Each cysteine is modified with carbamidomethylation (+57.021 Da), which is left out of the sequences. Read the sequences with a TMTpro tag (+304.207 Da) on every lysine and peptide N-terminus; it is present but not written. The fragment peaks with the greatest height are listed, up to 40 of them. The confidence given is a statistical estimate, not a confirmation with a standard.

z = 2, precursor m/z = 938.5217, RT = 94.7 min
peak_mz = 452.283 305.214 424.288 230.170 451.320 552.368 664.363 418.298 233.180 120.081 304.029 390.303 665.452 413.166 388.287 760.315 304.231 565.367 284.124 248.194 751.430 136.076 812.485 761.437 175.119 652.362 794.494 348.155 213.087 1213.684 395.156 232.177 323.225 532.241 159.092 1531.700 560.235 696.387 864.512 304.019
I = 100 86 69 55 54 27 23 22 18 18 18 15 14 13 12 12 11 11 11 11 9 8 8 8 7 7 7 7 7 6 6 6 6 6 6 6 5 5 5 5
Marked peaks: 120.08 (F immonium), 213.09 (PN[+0.9840] internal), 284.12 (PN[+0.9840]A internal), 305.21 (cleaved tag), 348.16 (AEF internal), 413.17 (PN[+0.9840]AE internal), 424.29 (a1), 451.32 (y1), 452.28 (b1), 552.37 (y2), 560.24 (PN[+0.9840]AEF internal), 664.36 (b3), 665.45 (y3), 794.49 (y4)
Candidate peptides:
- FPN[+0.9840]AEFAEITK: 0.95
Chemical formula: C75[13C]14H136N14[15N]4O25; Theoretical neutral mass: 1875.0275 Da; Mass error: +0.7 ppm; Cleavages seen: 6 of 10; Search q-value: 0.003; Measured neutral mass: 1875.029 Da

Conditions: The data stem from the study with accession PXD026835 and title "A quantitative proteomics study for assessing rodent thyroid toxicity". Source organism: Rattus norvegicus. Sample details: strain: Wistar (RjHan:WI), male; material: liver; fraction: 1. The peptides come from proteins digested with trypsin. The instrument was Q Exactive HF, and the fragmentation method was HCD.